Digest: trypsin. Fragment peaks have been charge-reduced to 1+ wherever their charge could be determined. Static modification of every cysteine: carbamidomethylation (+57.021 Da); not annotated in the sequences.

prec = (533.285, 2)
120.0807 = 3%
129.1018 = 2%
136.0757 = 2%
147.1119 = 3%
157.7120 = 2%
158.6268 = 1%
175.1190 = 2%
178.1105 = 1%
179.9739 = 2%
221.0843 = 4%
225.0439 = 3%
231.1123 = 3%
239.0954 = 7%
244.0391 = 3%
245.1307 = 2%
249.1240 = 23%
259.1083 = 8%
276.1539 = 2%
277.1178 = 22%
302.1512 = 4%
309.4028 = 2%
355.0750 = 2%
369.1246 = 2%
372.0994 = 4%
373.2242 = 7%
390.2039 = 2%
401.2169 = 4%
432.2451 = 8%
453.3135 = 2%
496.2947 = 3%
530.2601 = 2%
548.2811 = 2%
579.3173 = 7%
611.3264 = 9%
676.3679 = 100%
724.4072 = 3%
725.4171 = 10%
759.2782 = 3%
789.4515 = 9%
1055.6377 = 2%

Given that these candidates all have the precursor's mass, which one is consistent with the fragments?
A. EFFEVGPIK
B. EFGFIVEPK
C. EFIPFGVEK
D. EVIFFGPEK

It's C: EFIPFGVEK. Matched b and y ions by option: 3 for A, 3 for B, 8 for C and 2 for D.

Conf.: firm
Peak assignments: 147.1119 -> y1; 276.1539 -> y2; 432.2451 -> y4; 579.3173 -> y5; 676.3679 -> y6; 789.4515 -> y7; 277.1178 -> b2; 390.2039 -> b3; 129.1018 -> y1-H2O; 259.1083 -> b2-H2O; 249.1240 -> a2; 245.1307 -> PF internal; 302.1512 -> PFG internal; 401.2169 -> PFGV internal; 530.2601 -> PFGVE internal; 120.0807 -> imm. F